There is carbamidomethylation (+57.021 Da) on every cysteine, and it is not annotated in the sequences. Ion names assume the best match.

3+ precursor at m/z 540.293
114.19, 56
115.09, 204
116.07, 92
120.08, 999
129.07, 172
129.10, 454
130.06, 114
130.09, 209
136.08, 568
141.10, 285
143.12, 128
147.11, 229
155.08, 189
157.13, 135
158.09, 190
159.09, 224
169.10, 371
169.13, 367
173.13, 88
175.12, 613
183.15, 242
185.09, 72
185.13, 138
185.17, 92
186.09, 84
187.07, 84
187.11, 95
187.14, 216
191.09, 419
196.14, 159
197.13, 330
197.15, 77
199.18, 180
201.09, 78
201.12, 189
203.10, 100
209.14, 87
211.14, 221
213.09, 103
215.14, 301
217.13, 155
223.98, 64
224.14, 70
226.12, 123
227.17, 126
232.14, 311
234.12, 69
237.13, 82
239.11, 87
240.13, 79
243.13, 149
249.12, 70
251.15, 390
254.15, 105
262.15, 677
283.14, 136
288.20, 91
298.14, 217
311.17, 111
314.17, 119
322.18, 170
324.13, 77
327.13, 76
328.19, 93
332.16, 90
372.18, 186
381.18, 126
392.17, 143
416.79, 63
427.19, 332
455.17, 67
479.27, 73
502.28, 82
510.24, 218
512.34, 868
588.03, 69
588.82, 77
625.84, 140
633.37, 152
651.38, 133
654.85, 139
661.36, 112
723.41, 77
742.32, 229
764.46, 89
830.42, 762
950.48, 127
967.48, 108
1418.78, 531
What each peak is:
* 175.12 = y1
* 232.14 = y2
* 510.24 = y4
* 742.32 = y6
* 251.15 = b2
* 651.38 = b6
* 764.46 = b7
* 158.09 = y1-NH3
* 950.48 = y8-H2O
* 633.37 = b6-H2O
* 136.08 = Y immonium
Possible sequences:
1) LHVSTILLTMYDGR | confident, 99%
Mods: none
Explained intensity: 17%
Taxon: Streptomyces rimosus
Stretches of unproven order: L1-H2, V3-I6, T9-M10, Y11-D12

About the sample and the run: The sample originates from Streptomyces rimosus subsp. rimosus. Recorded for this sample: material: cells. Digestion enzyme: trypsin. Measured on Q Exactive HF. Where isotope peaks gave a fragment's charge, it was converted to its singly charged m/z.